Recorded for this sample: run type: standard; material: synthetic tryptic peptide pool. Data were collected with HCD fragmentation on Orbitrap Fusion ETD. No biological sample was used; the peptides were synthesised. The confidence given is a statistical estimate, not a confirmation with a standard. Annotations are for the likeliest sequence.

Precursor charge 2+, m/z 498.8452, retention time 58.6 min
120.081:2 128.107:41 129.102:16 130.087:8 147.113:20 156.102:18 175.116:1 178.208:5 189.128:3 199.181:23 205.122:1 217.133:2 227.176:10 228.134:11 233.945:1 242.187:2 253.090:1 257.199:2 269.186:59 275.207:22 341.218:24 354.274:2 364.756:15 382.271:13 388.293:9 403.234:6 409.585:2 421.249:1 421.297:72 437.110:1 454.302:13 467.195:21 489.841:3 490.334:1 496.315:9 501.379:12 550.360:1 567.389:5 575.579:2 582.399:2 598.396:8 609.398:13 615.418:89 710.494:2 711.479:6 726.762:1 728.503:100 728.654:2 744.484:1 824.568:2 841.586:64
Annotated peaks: 728.503 (y6), 615.418 (y5), 421.297 (y7^2), 841.586 (y7), 269.186 (b2), 128.107 (a1), 341.218 (LIN internal), 199.181 (LI-CO internal), 275.207 (y2), 147.113 (y1), 156.102 (b1), 129.102 (y1-H2O), 364.756 (y6^2), 454.302 (LINL internal), 609.398 (b5), 382.271 (b3), 501.379 (y4), 228.134 (IN internal), 227.176 (LI internal), 388.293 (y3), 496.315 (b4), 130.087 (y1-NH3), 598.396 (y5-NH3), 711.479 (y6-NH3), 489.841 (p-H2O^2), 242.187 (LK internal), 824.568 (y7-NH3), 257.199 (y2-H2O), 354.274 (a3), 490.334 (p-NH3^2)
Best hit: [Acetyl]-LLINLLKK, 0.85; or something else, 0.15
Mods: acetylation on the N-terminus; Theoretical neutral mass: 995.6743 Da; Error: +1.5 ppm; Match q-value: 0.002